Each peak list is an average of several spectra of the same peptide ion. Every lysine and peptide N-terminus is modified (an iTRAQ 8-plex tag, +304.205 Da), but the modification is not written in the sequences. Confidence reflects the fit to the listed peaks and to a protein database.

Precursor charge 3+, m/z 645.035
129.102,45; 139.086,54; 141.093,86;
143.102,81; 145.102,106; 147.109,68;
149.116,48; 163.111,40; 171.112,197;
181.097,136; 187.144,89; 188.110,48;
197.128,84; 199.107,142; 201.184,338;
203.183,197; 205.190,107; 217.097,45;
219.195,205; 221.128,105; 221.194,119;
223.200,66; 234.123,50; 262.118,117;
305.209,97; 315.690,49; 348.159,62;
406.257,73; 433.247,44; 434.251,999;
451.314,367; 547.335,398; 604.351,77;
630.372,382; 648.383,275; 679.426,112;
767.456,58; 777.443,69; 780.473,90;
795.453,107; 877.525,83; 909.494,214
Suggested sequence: EITFNFPTIDK (firm)
PTMs: only the fixed ones
Calculated monoisotopic mass: 1932.0818 Da
Share of listed intensity explained: 65%
Backbone bonds with an ion: 9 of 10
Protein match: Ribulose bisphosphate carboxylase large chain (rbcL, O03042)
Protein positions: 464-474
Protein's organism: Arabidopsis thaliana
Ions assigned:
171.112,int. PT-CO
181.097,int. PT-H2O
199.107,int. PT
234.123,int. FN-CO
262.118,int. FN
305.209,intact tag
406.257,a1
434.251,b1
451.314,y1
547.335,b2
630.372,b3-H2O
648.383,b3
679.426,y3
767.456,a4
777.443,b4-H2O
780.473,y4
795.453,b4
877.525,y5
909.494,b5

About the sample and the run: In terms of species, the sample is from Arabidopsis thaliana. Note that fragmentation was by HCD.